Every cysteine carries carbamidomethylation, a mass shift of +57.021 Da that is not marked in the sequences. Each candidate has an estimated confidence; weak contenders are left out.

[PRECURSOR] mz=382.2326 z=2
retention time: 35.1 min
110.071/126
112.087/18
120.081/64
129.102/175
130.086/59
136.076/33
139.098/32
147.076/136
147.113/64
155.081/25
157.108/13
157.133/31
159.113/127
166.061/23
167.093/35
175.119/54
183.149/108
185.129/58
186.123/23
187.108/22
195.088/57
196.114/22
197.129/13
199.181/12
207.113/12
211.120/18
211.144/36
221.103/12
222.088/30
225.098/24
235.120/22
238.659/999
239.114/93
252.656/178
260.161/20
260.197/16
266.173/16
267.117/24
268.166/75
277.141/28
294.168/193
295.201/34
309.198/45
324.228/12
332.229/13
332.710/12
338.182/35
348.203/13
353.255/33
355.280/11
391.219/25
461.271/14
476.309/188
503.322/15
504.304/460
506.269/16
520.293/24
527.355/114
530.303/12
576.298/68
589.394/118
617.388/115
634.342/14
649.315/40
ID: RHPIIAG
Confidence: 0.75
Also possible: none found
Measured neutral mass: 762.451 Da
Interpreted peaks:
m/z 504.30: b4
m/z 294.17: b2
m/z 476.31: a4
m/z 252.66: b4++
m/z 147.08: y2
m/z 110.07: Imm-H
m/z 589.39: a5
m/z 617.39: b5
m/z 309.20: b5++
m/z 277.14: b2-NH3
m/z 391.22: b3
m/z 260.16: y3
m/z 112.09: Imm-R-NH3
m/z 266.17: a2
m/z 348.20: int(HPI)
m/z 324.23: int(PII)

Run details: Proteins were digested with trypsin. Run on Orbitrap Exploris 480, fragmented with HCD.